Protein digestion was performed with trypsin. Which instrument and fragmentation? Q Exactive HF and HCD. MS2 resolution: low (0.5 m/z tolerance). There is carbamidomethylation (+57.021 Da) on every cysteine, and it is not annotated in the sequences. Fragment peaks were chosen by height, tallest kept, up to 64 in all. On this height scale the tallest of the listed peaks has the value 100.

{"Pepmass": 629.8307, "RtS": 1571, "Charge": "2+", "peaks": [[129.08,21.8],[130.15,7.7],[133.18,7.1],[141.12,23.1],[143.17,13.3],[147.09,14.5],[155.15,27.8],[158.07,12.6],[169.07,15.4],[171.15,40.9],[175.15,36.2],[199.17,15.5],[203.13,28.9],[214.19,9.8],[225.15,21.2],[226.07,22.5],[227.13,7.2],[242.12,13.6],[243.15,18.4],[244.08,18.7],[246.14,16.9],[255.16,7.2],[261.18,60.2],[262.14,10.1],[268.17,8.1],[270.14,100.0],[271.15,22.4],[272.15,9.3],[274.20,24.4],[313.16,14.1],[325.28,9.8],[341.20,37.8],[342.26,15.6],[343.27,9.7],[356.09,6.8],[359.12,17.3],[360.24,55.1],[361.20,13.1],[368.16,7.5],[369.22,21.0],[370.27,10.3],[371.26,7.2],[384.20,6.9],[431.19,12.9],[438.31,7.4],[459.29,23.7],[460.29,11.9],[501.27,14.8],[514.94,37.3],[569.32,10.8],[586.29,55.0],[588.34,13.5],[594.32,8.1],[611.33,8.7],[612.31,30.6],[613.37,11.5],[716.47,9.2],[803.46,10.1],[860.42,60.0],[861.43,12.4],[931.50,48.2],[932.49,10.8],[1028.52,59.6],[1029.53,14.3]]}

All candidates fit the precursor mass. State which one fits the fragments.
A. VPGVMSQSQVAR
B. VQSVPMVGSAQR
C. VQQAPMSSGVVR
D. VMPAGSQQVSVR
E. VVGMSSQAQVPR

VMPAGSQQVSVR, candidate D. Tally of matched b and y ions: 2 for A, 1 for B, 4 for C, 13 for D and 4 for E.

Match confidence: 99%
Matched peaks:
y1-17 158.07
y1 175.15
a2 203.13
y2 274.20
y3 361.20
b5-18 438.31
y4 460.29
y10^2 514.94
y5 588.34
y6 716.47
y7 803.46
y8 860.42
y8 iso1 861.43
y9 931.50
y9 iso1 932.49
y10 1028.52
y10 iso1 1029.53